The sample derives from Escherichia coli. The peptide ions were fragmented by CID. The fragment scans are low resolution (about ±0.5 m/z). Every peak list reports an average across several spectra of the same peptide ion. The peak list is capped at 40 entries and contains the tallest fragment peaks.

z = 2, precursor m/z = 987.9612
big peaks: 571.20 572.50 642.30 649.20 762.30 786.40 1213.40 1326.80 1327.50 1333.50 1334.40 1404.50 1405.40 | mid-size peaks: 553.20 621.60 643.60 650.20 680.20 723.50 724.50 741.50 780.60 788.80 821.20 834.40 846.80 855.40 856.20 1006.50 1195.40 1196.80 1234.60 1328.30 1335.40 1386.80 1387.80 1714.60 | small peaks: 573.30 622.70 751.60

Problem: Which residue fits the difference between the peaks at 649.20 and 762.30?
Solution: A difference of 113.10 is observed; it matches leucine or isoleucine (L/I), residue mass 113.08.

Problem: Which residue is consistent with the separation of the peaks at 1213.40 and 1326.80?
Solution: The gap is 113.40, which matches leucine or isoleucine (L/I), residue mass 113.08.

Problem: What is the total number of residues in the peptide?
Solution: Residues: 18.

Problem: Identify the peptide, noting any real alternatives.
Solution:
1. Q(pyro)GDDLHIETQNVAPPDSR (99%)

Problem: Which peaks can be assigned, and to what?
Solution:
- y5-H2O, 553.20
- y5, 571.20
- y6, 642.30
- b6, 649.20
- b6 isotope, 650.20
- y13-H2O 2+, 723.50
- y7, 741.50
- b14 2+, 751.60
- b7, 762.30
- y14 2+, 788.80
- y15 2+, 846.80
- y8, 855.40
- y11, 1213.40
- b11, 1234.60
- y12, 1326.80
- b12, 1333.50
- b12 isotope, 1334.40
- b13, 1404.50
- b13 isotope, 1405.40

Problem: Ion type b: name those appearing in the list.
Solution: b6, b7, b11, b12, b13 and b14.

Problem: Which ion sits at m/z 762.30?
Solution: Peak at m/z 762.30, assigned b7: the first 7 residues (QGDDLHI), charge 1+.

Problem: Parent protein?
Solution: Zinc chaperone YeiR (yeiR, P33030), residues 284 to 301.